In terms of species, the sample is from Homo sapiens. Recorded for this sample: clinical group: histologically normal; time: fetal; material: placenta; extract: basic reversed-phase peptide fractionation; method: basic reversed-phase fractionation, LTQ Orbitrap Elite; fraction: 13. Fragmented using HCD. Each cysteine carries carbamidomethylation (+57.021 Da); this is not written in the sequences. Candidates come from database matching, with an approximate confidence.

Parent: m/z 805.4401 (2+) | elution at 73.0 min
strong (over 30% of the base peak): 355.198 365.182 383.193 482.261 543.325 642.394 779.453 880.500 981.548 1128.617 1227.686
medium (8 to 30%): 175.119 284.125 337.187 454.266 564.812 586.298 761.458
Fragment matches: {"175.119": "y1+ +R", "543.325": "y5+", "642.394": "y6+ +V", "779.453": "y7+ +H", "880.500": "y8+ +T", "981.548": "y9+ +T", "1128.617": "y10+ +F", "564.812": "y10++", "1227.686": "y11+ +V", "284.125": "b3+ +(pyro)-QAT", "383.193": "b4+ +V", "482.261": "b5+ +V", "365.182": "b4-H2O+", "355.198": "a4+", "454.266": "a5+"}
Assignment: (pyro)-QATVVFTTHVPTLGR (prob. 99%)
Modified residues: cyclisation to pyroglutamate on the N-terminus; Formula: C73H116N20O21; Theoretical neutral mass: 1608.8624 Da; Precursor error: +2.0 ppm; Explained intensity: 92%; Cleavages seen: 9 of 14; Protein match: Laminin subunit alpha-5 (LAMA5, O15230); Organism: Homo sapiens; Neutral mass: 1608.866 Da; Order taken from the database: Q1-T3, P11-G14